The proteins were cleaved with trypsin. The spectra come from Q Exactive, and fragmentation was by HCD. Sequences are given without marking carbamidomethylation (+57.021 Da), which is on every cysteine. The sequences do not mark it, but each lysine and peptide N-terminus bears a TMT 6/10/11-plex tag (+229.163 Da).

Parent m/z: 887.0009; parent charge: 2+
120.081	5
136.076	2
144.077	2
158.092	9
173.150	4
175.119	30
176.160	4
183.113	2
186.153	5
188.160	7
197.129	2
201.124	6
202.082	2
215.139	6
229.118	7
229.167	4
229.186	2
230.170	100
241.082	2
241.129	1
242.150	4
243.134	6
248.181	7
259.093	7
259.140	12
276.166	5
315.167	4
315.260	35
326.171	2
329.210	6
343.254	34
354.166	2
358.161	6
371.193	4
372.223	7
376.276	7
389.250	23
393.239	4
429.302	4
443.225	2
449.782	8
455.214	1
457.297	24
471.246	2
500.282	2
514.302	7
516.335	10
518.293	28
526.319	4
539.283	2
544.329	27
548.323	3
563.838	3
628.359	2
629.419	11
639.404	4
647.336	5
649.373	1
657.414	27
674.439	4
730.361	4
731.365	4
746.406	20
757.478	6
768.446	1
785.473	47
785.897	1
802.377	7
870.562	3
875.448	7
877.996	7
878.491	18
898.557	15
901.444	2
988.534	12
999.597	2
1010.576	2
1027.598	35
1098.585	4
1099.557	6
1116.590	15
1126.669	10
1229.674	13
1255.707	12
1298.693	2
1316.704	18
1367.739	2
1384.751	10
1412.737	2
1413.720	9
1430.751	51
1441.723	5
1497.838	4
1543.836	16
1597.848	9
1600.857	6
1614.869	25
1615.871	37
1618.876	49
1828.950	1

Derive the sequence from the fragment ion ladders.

Charge 2+ and m/z 887.0009 put the neutral mass of the precursor at 1771.987 Da.

Starting from water plus a proton (19.018), the y series reads from the C-terminus:
y1 175.119: +156.101 = R
y2 276.166: +101.047 = T
y3 389.250: +113.084 = L/I
y4 518.293: +129.043 = E
y5 647.336: +129.043 = E
y6 746.406: +99.070 = V
y7 875.448: +129.042 = E
y8 988.534: +113.086 = L/I
y9 1116.590: +128.056 = Q
y10 1229.674: +113.084 = L/I
y11 1316.704: +87.030 = S
y12 1430.751: +114.047 = N
Final y -> MH+: 342.24 = L/I with the terminal +229.16

Series: b; read from: N-terminus; start: a proton (1.007):
b1 343.254: +342.247 = L/I with the terminal +229.16
b2 457.297: +114.043 = N
b3 544.329: +87.032 = S
b4 657.414: +113.085 = L/I
b5 785.473: +128.059 = Q
b6 898.557: +113.084 = L/I
b7 1027.598: +129.041 = E
b8 1126.669: +99.071 = V
b9 1255.707: +129.038 = E
b10 1384.751: +129.044 = E
b11 1497.838: +113.087 = L/I
Last b ion to whole peptide (MH+, less water): 257.15 = a gap, perhaps R + T

It matches INSLQLEVEELTR, which is 1771.988 Da by calculation. Telling L from I takes more than these masses.

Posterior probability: 0.99
Marked peaks: 158.092: y1-NH3, 175.119: y1, 183.113: internal-SL-H2O, 197.129: internal-LT-H2O, 201.124: internal-SL, 202.082: internal-NS, 215.139: internal-LT, 229.118: internal-EV, 230.170: whole tag, 241.082: internal-EE-H2O, 242.150: internal-LQ, 243.134: internal-LE, 259.093: internal-EE, 259.140: y2-NH3, 276.166: y2, 315.167: internal-NSL, 315.260: a1, 343.254: b1, 358.161: internal-EVE, 371.193: internal-QLE, 372.223: y3-NH3, 389.250: y3, 429.302: a2, 443.225: internal-NSLQ, 457.297: b2, 471.246: internal-LEVE, 500.282: y4-H2O, 516.335: a3, 518.293: y4, 526.319: b3-H2O, 544.329: b3, 629.419: a4, 639.404: b4-H2O, 647.336: y5, 657.414: b4, 746.406: y6, 757.478: a5, 768.446: b5-NH3, 785.473: b5, 870.562: a6, 875.448: y7, 877.996: precursor-H2O++, 878.491: precursor-NH3++, 898.557: b6, 988.534: y8, 1010.576: b7-NH3, 1027.598: b7, 1098.585: y9-H2O, 1099.557: y9-NH3, 1116.590: y9, 1126.669: b8, 1229.674: y10, 1255.707: b9, 1298.693: y11-H2O, 1316.704: y11, 1384.751: b10, 1412.737: y12-H2O, 1413.720: y12-NH3, 1430.751: y12, 1497.838: b11